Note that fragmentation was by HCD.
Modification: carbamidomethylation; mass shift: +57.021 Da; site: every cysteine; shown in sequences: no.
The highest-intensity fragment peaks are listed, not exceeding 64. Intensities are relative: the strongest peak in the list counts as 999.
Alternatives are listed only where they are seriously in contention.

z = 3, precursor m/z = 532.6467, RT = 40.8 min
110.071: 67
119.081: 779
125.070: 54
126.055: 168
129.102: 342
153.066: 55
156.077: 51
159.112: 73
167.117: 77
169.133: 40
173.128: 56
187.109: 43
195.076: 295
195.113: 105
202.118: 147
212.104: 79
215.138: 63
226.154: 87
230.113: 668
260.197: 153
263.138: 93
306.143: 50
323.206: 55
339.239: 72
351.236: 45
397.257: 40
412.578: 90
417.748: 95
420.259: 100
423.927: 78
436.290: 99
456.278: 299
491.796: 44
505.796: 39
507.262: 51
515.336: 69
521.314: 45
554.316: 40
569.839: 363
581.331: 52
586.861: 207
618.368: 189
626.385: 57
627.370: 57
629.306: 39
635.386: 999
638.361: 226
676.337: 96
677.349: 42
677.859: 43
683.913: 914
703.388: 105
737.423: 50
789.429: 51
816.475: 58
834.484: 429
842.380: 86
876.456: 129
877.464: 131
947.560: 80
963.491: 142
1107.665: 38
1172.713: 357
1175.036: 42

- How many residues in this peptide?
  Peptide length = 15 residues.

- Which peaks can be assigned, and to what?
  260.197: y2
397.257: y3
638.361: y6
737.423: y7
834.484: y8
417.748: y8++
947.560: y9
1172.713: y11
586.861: y11++
635.386: y12++
423.927: y12+++
683.913: y13++
456.278: y13+++
230.113: b2
816.475: y8-H2O
626.385: y12-H2O++
212.104: b2-H2O
202.118: a2
167.117: int. PP-CO
195.113: int. PP
226.154: int. PK
323.206: int. PPK
339.239: int. PKL
420.259: int. PPPK
436.290: int. PPKL
110.071: immonium H

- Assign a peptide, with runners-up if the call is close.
  TQPPPKLPVGPSHKL [99%]